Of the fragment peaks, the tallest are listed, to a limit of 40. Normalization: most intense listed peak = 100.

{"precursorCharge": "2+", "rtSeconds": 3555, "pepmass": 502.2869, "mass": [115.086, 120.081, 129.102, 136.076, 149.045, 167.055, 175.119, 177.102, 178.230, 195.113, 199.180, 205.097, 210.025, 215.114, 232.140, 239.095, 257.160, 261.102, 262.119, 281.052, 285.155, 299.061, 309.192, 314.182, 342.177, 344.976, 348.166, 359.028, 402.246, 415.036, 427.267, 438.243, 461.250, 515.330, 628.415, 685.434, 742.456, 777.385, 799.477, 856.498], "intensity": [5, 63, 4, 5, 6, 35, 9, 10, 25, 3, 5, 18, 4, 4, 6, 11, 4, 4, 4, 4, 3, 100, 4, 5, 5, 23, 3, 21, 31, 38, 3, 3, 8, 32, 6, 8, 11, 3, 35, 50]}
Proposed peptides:
* FGGGGLLGLGR: firm
PTMs: none
Formula: C45H74N14O12
Mass error: -1.8 ppm
Matched intensity: 47%
Bond coverage: 9 of 10
Neutral mass: 1002.559 Da
What each peak is:
- y1, 175.119
- y2, 232.140
- y4, 402.246
- y5, 515.330
- y6, 628.415
- y7, 685.434
- y8, 742.456
- y9, 799.477
- y10, 856.498
- b2, 205.097
- b3, 262.119
- y2-NH3, 215.114
- a2, 177.102
- int. GGGL, 285.155
- immonium F, 120.081

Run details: The sample was taken from Magallana hongkongensis. The sample: material: larval shell; time: larva. Enzyme used for proteolysis: trypsin. How were the spectra acquired? On Orbitrap Fusion Lumos, using HCD.